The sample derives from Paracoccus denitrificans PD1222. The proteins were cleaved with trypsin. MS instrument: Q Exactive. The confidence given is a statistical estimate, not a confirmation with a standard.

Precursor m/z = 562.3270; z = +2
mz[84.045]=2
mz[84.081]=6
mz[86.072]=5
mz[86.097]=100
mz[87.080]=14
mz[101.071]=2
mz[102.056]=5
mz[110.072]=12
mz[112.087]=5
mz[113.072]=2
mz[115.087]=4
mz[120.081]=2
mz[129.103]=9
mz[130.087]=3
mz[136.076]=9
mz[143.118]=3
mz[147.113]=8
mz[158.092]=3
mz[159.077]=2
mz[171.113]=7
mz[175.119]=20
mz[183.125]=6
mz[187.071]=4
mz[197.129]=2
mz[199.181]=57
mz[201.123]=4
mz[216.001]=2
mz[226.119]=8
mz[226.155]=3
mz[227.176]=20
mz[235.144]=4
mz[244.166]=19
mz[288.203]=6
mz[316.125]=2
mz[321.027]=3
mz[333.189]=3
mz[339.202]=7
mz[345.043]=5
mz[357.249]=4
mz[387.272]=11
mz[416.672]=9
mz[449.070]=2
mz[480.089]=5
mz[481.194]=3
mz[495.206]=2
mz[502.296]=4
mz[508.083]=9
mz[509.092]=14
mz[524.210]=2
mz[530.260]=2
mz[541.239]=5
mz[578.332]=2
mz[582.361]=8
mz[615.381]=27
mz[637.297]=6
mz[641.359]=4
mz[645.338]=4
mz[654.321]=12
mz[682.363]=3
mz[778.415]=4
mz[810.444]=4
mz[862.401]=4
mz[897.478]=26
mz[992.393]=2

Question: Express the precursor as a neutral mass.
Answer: The neutral mass is 1122.639 Da, from (m/z − 1.00728) × 2.

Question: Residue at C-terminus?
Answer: Lysine, written K.

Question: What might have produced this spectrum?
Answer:
- LLSGGNPQIPK (firm, 99%)

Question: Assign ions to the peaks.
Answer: 147.113 [y1]; 244.166 [y2]; 357.249 [y3]; 582.361 [y5]; 810.444 [y8]; 897.478 [y9]; 227.176 [b2]; 129.103 [y1-H2O]; 130.087 [y1-NH3]; 226.155 [y2-H2O]; 199.181 [a2]; 201.123 [LS internal]; 226.119 [PQ internal]; 316.125 [SGGN internal]; 339.202 [PQI internal]; 84.045 [imm(Q-NH3)]; 84.081 [imm(K-NH3)]; 86.097 [imm(L/I)]; 101.071 [imm(Q)]

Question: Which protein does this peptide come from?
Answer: YdhG-like domain-containing protein (Pden_2528, A1B521), residues 10 to 20.

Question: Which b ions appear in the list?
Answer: b2.

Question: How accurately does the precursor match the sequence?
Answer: A theoretical m/z of 562.3271 puts the error at -0.2 ppm.